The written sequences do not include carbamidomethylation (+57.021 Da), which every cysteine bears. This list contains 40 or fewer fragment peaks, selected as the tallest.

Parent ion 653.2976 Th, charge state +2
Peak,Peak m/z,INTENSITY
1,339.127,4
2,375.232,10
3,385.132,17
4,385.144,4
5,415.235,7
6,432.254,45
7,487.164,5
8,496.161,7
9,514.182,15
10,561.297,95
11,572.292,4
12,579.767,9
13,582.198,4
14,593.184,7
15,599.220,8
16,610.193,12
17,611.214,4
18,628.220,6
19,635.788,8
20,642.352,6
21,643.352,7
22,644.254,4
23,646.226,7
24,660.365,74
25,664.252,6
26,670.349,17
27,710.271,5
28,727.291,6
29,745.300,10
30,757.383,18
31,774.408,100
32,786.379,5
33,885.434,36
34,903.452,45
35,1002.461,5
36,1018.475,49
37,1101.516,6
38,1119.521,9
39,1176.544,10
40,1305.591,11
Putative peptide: EGTDENVEGTVR
Match probability: 99%
Next best: none
Modified residues: none; Elemental formula: C51H84N16O24; Calculated monoisotopic mass: 1304.5844 Da; Intensity explained: 82%; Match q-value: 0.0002; Order taken from the database: T10-R12
Identified fragments: 375.232: y3; 385.132: b4-H2O; 432.254: y4; 514.182: b5-H2O; 561.297: y5; 579.767: y11-H2O++; 628.220: b6-H2O; 642.352: y6-H2O; 646.226: b6; 660.365: y6; 727.291: b7-H2O; 745.300: b7; 757.383: y7-NH3; 774.408: y7; 885.434: y8-H2O; 903.452: y8; 1018.475: y9; 1101.516: y10-H2O; 1119.521: y10; 1176.544: y11; 1305.591: p

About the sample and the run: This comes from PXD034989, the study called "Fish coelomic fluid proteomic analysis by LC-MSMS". Proteins were cut into peptides with trypsin. The data come from timsTOF Pro.